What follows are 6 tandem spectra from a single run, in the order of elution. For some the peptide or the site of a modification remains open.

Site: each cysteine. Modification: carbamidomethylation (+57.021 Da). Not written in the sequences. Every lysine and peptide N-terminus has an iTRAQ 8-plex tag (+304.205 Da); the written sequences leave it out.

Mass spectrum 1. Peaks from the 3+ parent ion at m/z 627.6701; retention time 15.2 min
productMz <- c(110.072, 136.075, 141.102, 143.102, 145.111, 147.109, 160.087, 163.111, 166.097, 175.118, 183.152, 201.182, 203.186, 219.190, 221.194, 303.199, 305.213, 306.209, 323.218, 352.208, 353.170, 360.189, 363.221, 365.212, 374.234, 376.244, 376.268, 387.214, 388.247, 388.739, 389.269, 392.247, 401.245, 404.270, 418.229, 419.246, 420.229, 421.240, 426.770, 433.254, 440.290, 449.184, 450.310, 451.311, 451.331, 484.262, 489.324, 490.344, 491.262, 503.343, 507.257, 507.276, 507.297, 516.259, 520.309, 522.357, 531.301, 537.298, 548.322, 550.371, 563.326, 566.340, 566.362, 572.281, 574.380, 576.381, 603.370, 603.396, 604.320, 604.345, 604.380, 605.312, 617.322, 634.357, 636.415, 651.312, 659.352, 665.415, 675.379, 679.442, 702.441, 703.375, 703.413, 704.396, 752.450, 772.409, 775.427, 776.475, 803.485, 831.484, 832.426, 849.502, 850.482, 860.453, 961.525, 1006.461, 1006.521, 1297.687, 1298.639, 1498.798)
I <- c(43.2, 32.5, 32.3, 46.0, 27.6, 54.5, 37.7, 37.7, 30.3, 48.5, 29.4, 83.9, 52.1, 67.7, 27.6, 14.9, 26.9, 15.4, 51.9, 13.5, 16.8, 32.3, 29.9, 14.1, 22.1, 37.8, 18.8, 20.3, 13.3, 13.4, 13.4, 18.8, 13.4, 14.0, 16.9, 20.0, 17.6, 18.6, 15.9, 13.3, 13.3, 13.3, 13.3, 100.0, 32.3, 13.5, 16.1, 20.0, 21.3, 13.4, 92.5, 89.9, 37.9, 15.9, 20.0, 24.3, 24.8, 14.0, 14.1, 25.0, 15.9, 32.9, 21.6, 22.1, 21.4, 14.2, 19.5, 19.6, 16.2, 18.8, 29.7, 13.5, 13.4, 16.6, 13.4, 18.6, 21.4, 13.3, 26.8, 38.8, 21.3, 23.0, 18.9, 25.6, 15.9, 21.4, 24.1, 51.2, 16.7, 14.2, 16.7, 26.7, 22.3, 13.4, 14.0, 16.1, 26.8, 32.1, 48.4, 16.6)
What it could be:
* SDPVSSEVPLDK [strong]
Calculated mass: 1880.0352 Da
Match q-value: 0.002
Ion assignments:
m/z 451.31: y_1+
m/z 507.28: b_2+
m/z 776.48: y_4+
m/z 679.44: y_3+
m/z 566.34: y_2+
m/z 1297.69: b_10-H2O+
m/z 305.21: whole tag
m/z 703.38: b_4+
m/z 772.41: b_5-H2O+
m/z 392.25: b_1+
m/z 604.32: b_3+
m/z 548.32: y_2-H2O+
m/z 537.30: y_7-H2O++
m/z 388.74: y_4++

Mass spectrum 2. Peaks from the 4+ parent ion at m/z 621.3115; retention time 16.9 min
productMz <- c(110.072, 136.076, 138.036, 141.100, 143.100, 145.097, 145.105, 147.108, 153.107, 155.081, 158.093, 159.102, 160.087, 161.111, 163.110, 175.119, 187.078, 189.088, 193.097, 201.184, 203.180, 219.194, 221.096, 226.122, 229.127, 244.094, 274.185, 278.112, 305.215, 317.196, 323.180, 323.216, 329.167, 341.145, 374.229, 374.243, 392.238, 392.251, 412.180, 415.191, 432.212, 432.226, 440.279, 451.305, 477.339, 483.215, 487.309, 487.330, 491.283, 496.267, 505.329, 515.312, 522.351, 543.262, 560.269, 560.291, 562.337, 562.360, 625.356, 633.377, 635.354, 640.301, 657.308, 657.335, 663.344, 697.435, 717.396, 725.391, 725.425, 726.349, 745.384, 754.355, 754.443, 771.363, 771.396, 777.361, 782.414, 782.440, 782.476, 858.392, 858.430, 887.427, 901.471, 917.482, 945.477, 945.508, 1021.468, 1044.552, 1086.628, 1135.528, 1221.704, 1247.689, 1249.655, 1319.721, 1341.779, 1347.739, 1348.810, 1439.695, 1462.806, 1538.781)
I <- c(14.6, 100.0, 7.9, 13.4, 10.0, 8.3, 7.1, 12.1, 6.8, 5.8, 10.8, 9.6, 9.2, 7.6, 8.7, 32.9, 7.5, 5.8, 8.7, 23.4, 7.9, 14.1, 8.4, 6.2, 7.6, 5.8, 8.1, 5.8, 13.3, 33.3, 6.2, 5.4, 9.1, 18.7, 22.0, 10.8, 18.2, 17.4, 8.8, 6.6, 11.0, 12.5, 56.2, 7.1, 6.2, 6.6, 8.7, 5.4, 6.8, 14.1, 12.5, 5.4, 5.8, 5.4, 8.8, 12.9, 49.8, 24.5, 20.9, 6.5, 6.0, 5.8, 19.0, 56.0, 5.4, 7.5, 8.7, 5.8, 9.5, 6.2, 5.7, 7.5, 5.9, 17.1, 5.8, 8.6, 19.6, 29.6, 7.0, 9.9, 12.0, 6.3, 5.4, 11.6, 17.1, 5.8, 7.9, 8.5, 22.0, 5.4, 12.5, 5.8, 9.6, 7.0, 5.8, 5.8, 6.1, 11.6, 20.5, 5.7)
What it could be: no reliable match

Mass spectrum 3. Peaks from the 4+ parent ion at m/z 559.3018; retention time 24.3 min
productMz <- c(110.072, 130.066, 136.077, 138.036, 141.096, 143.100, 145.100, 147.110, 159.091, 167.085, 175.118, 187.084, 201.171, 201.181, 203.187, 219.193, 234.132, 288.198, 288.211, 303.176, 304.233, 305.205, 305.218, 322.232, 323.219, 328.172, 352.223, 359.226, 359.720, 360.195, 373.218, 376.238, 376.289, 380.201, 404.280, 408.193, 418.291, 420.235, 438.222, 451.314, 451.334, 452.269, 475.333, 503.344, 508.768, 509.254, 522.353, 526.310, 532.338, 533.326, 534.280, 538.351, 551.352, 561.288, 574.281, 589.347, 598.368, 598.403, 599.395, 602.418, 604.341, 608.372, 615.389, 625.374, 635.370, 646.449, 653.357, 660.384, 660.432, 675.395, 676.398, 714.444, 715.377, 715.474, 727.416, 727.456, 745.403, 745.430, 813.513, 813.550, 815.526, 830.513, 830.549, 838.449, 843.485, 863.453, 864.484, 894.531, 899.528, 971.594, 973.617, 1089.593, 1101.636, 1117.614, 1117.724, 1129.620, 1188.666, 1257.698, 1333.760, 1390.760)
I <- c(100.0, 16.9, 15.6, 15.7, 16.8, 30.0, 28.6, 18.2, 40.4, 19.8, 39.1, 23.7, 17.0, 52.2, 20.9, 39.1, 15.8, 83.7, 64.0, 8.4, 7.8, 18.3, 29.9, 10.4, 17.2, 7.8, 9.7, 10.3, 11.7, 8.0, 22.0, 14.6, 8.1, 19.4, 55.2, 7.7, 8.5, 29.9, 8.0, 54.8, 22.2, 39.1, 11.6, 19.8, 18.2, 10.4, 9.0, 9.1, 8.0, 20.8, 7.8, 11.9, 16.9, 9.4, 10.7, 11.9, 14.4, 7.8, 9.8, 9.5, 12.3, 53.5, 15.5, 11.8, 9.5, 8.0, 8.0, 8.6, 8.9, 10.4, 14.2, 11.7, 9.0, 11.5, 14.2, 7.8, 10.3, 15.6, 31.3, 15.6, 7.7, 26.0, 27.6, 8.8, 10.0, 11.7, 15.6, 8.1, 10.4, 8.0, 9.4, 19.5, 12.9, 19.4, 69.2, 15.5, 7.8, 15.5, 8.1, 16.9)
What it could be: unidentified

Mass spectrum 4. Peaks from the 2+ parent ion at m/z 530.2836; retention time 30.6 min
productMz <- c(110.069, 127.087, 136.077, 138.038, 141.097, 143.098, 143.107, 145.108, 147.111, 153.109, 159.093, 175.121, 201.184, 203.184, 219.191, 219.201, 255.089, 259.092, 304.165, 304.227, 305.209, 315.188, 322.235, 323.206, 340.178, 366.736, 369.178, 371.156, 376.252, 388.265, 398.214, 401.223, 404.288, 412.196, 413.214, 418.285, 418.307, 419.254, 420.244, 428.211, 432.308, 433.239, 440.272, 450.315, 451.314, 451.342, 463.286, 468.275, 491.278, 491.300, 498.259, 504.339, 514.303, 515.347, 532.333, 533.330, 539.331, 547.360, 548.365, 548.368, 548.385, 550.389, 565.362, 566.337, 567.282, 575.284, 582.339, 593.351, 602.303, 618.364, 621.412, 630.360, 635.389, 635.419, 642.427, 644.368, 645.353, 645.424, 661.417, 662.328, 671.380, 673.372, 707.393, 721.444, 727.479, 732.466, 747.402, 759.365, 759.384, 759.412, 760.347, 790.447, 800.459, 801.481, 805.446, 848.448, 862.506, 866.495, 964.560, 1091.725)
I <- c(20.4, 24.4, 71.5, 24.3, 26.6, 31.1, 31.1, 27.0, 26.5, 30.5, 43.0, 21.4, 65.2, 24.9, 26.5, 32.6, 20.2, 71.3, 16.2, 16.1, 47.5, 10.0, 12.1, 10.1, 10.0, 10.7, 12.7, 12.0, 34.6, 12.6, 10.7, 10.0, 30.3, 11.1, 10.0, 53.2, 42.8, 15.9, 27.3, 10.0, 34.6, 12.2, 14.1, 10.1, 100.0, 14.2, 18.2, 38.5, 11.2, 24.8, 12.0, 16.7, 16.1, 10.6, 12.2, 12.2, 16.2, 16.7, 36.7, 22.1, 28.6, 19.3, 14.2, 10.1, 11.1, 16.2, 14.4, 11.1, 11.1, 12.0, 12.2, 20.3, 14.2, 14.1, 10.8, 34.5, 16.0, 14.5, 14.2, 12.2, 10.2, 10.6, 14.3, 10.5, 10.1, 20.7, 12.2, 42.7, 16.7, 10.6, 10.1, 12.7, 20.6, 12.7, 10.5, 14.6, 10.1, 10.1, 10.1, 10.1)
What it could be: none found

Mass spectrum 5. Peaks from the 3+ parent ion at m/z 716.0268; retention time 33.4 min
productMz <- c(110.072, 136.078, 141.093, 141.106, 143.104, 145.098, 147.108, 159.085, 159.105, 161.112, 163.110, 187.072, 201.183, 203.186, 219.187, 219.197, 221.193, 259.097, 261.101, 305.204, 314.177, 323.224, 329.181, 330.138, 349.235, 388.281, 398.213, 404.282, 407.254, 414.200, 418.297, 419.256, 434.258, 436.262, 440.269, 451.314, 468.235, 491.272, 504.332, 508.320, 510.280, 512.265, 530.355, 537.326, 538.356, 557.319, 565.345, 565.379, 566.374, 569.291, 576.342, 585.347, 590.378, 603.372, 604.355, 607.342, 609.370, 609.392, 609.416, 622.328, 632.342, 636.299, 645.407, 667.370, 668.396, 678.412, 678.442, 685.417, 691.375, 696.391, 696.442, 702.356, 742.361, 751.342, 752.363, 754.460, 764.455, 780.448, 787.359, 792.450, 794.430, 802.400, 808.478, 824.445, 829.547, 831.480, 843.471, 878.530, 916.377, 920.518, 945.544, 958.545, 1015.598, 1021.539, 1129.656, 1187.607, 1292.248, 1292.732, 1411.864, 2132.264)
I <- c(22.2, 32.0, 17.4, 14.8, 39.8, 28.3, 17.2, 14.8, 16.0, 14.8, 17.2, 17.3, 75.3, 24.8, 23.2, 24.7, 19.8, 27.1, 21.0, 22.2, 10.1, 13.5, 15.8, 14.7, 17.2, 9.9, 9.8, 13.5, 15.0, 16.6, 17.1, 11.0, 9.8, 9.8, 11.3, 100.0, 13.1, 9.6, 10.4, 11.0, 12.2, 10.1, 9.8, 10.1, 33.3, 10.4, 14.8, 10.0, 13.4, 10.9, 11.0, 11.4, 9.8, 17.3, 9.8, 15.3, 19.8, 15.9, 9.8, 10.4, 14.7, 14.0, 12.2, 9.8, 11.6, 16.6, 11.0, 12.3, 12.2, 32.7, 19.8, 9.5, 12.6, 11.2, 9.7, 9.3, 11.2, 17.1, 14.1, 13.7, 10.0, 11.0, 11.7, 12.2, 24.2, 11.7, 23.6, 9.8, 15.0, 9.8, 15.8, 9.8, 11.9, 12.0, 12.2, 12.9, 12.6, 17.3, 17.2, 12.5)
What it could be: unidentified

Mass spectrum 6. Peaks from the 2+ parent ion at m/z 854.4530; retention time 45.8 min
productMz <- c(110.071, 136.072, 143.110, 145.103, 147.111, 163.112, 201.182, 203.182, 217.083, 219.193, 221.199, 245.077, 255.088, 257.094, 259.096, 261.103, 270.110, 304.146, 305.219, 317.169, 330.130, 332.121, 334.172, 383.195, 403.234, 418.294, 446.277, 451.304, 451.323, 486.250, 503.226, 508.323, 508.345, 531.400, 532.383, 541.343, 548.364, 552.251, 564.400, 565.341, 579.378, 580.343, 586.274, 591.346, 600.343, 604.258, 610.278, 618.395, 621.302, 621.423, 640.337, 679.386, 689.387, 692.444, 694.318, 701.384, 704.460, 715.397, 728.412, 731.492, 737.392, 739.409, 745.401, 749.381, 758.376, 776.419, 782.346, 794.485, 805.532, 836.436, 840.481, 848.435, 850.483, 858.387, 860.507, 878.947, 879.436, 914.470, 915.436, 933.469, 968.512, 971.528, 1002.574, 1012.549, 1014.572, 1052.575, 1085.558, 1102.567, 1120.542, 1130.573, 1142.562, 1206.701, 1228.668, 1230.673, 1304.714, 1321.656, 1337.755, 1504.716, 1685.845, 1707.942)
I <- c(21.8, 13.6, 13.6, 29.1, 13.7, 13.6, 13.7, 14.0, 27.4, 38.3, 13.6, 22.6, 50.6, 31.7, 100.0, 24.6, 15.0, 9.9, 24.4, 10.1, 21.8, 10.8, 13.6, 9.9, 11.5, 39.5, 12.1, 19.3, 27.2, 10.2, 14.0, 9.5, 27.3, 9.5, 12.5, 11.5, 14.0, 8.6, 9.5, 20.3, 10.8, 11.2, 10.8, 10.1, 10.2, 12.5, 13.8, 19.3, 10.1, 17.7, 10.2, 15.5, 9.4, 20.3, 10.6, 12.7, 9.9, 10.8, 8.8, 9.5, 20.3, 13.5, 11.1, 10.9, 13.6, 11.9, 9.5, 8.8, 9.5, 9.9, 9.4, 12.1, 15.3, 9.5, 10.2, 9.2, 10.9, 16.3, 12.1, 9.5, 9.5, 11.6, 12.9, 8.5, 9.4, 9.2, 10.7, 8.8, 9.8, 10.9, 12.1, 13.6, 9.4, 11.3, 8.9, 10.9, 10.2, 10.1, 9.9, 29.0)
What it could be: unassigned

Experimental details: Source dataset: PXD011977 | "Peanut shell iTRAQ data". Sample origin: Arachis hypogaea. Recorded for this sample: run type: fraction series; material: shell; extract: high-pH reversed-phase peptide fraction; itraq channels: mixed treatment conditions. Digestion was done with trypsin. Data were collected on TripleTOF 5600.